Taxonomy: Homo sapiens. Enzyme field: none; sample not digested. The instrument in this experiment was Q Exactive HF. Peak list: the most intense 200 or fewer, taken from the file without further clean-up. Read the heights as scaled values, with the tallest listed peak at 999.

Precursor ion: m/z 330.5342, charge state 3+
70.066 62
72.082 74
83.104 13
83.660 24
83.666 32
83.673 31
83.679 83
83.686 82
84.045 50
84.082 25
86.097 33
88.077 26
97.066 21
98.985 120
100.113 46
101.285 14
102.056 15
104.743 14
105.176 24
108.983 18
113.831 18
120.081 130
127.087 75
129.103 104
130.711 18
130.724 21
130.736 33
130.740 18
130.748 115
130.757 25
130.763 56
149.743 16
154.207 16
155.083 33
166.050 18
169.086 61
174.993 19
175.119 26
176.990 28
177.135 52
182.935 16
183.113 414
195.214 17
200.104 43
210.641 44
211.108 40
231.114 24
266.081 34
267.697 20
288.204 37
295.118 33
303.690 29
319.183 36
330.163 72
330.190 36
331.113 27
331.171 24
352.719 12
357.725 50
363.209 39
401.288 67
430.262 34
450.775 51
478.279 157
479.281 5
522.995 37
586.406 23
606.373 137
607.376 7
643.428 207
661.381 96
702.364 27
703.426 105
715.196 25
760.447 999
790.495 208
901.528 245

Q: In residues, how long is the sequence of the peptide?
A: The peptide has 9 residues.

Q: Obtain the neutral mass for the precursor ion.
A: The calculation (m/z − 1.00728) × 3 returns 988.581 Da.

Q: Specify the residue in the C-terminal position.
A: That is arginine (R).

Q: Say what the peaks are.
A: y1+ 175.119, y2+ 288.204, y3+ 401.288, y5+ 586.406, y6+ 643.428, y7+ 790.495, b2+ 200.104, y8-NH3+ 901.528, Imm-Q-NH3 84.045, Imm-K-NH3 84.082, Imm-L/I 86.097, Imm-F 120.081

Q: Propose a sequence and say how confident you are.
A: AQFGGKILR
Posterior probability: 0.99
Alternative assignments: none

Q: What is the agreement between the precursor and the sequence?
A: The calculated m/z is 330.5345, so the error is -1.0 ppm.

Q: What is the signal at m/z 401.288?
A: The identity of the m/z 401.288 peak is y3+: the last 3 residues (ILR), charge 1+.